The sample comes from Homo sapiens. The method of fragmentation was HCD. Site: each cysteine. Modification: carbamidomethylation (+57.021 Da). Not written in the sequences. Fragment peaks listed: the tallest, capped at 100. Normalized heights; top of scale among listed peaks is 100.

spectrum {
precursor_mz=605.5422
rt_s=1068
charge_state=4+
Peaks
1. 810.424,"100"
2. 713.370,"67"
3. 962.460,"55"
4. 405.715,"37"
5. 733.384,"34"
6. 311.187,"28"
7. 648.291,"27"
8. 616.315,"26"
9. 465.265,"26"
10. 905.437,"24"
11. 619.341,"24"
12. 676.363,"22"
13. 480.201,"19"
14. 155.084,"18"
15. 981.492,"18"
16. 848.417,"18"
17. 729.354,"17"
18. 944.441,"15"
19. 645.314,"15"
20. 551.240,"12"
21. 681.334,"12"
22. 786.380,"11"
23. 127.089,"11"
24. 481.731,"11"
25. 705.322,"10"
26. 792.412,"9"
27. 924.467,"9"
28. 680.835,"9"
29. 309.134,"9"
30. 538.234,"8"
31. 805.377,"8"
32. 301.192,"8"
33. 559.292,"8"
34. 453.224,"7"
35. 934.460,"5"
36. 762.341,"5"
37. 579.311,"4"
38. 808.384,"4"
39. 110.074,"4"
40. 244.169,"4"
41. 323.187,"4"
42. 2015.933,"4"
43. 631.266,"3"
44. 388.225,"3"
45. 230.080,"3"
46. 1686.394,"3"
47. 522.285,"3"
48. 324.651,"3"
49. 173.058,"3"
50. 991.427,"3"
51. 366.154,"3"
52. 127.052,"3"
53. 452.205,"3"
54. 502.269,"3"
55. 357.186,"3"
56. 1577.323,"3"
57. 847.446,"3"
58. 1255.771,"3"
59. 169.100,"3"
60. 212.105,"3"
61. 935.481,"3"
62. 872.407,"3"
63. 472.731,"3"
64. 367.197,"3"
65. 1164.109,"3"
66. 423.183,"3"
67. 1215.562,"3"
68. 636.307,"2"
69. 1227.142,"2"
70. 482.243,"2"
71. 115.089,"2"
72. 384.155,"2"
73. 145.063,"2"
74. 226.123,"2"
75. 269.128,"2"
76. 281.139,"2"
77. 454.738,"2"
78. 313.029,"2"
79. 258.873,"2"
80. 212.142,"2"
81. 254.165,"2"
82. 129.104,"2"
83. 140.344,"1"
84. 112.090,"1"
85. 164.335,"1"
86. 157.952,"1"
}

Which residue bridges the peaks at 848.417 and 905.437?
It works out to 57.020, which fits glycine (G) (residue mass 57.021).

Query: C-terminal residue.
Residue: lysine (K).

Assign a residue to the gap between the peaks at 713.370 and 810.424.
Gap of 97.054 observed, consistent with residue mass 97.053 for proline (P).

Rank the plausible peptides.
1) GPRPGPGGGN[Deamidated]GGPAGGGHGNPPGGGGSGPK [99%]

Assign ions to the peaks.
{"244.169": "y2", "301.192": "y3", "388.225": "y4", "502.269": "y6", "559.292": "y7", "616.315": "y8", "713.370": "y9", "357.186": "y9++", "810.424": "y10", "405.715": "y10++", "924.467": "y11", "981.492": "y12", "645.314": "y16++", "680.835": "y17++", "729.354": "y18++", "786.380": "y20++", "872.407": "y22++", "155.084": "b2", "311.187": "b3", "465.265": "b5", "619.341": "b7", "676.363": "b8", "733.384": "b9", "367.197": "b9++", "848.417": "b10", "905.437": "b11", "453.224": "b11++", "962.460": "b12", "481.731": "b12++", "805.377": "b20++", "129.104": "y1-H2O", "792.412": "y10-H2O", "482.243": "y12-H2O++", "1215.562": "y15-NH3", "636.307": "y16-H2O++", "944.441": "b12-H2O", "472.731": "b12-H2O++", "127.089": "a2", "934.460": "a12", "127.052": "int(GS-H2O)", "145.063": "int(GS)", "169.100": "int(PA)", "173.058": "int(GN[Deamidated])", "212.105": "int(NP)", "226.123": "int(GPA)", "230.080": "int(GGN[Deamidated])", "254.165": "int(PR)", "269.128": "int(GNP)", "309.134": "int(HGN)", "384.155": "int(PGGGN[Deamidated])", "110.074": "immonium H", "112.090": "immonium R-NH3", "681.334": "y17++ 13C"}

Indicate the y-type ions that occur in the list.
y2, y3, y4, y6, y7, y8, y9, y10, y11, y12, y16, y17, y18, y20 and y22.

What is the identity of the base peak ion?
Identity of m/z 810.424: y10 - the last 10 residues (PPGGGGSGPK), charge 1+.